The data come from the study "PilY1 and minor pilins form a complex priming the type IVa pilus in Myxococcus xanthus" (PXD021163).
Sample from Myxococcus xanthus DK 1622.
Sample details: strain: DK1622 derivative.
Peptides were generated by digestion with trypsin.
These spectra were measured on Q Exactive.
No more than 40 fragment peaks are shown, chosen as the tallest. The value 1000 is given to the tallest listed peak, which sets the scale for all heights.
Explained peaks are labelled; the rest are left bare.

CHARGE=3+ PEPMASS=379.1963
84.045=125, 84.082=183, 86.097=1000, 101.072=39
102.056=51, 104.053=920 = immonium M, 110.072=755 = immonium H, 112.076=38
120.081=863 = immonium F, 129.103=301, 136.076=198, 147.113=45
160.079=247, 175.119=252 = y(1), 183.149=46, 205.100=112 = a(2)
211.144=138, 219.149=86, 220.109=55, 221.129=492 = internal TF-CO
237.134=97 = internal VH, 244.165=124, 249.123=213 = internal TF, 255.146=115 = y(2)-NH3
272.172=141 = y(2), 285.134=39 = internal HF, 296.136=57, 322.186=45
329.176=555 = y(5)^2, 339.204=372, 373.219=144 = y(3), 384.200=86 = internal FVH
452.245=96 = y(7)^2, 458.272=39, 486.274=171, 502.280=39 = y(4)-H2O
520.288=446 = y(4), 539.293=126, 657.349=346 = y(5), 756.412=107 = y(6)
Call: MTFVHFTPR (very high)
Modified residues: none; Chemical formula: C53H78N14O12S; Calculated mass: 1134.5644 Da; Bond coverage: 7 of 8; Precursor neutral mass: 1134.567 Da; Order not fixed by the main ion series: M1-T2